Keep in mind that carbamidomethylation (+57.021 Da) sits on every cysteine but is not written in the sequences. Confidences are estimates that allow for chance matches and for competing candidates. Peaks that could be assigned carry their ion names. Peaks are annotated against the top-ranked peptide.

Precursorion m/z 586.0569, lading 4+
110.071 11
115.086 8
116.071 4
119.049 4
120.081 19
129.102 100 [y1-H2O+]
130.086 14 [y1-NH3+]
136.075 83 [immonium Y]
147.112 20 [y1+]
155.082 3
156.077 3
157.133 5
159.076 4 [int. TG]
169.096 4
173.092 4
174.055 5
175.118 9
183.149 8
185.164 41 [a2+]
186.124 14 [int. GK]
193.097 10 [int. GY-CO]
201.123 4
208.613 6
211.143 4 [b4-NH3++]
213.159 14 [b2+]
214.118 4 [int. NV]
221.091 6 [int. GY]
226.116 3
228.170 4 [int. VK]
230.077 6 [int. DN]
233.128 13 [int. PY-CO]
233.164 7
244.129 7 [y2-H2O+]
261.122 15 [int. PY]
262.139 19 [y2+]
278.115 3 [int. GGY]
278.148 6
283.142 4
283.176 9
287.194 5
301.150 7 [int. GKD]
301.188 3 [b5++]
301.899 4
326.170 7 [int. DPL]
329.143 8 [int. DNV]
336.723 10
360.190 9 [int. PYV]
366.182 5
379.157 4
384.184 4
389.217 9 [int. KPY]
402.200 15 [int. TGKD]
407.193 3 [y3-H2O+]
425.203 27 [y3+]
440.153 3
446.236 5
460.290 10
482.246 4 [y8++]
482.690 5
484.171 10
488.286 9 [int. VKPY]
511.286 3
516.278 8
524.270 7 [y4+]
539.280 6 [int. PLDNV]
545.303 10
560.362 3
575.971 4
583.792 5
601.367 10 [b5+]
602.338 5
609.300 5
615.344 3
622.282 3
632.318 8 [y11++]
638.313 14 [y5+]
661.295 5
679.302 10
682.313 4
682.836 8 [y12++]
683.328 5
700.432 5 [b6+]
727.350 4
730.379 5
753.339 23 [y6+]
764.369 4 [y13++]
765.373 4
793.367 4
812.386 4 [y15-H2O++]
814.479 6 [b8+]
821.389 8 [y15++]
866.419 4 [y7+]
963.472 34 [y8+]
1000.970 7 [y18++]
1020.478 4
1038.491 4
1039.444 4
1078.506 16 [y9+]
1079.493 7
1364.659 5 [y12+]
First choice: LVKPYVGGYTGKDPLDNVYDK
Est. probability: 0.99
Mods: none
Formula: C108H165N25O33
Theoretical neutral mass: 2340.2002 Da
Error: -0.7 ppm
Matched intensity: 68%
Backbone bonds with an ion: 16 of 20
Neutral mass: 2340.198 Da
Order not fixed by the main ion series: L1-V2, P4-Y5, G11-K12

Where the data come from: Enzymatic digestion was performed using trypsin. Instrument: Q Exactive (fragmentation by HCD).